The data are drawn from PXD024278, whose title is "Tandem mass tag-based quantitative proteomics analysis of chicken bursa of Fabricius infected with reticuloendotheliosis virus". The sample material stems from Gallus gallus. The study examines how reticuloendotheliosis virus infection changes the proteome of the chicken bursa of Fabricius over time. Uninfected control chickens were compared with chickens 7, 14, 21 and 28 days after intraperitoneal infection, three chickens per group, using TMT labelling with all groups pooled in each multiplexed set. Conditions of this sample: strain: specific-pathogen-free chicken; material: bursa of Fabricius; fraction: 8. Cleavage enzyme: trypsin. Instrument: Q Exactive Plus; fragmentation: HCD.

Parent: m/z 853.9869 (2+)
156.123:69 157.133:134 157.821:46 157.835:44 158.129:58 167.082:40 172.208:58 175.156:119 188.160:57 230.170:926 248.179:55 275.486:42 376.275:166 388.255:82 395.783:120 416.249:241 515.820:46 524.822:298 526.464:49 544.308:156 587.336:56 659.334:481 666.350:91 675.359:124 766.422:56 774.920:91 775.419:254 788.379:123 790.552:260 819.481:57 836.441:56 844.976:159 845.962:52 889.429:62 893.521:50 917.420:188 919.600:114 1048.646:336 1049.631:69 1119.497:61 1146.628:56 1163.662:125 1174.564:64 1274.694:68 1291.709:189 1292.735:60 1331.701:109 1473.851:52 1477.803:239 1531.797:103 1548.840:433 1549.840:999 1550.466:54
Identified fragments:
- 230.170: tag ion
- 659.334: b3
- 1048.646: y5
- 524.822: y5^2
- 790.552: y3
- 416.249: b1
- 1291.709: y7
- 917.420: b5
- 376.275: y1
- 844.976: precursor-H2O^2
- 544.308: b2
- 1163.662: y6
- 788.379: b4
- 919.600: y4
- 1331.701: b7
- 666.350: b7^2
- 388.255: a1
- 1274.694: y7-NH3
- 889.429: a5
- 1146.628: y6-NH3
- 515.820: y5-H2O^2
Rank 1: [+229.1629]-WQDEEGK[+229.1629]K[+229.1629] (high)
Modified residues: a TMT 6/10/11-plex tag on the N-terminus, a TMT 6/10/11-plex tag on K7 and a TMT 6/10/11-plex tag on K8
Molecular formula: C68[13C]12H126N15[15N]3O22
Calculated mass: 1705.9608 Da
Precursor error: -0.9 ppm
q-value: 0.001
Residues the ladder does not order: G6-K7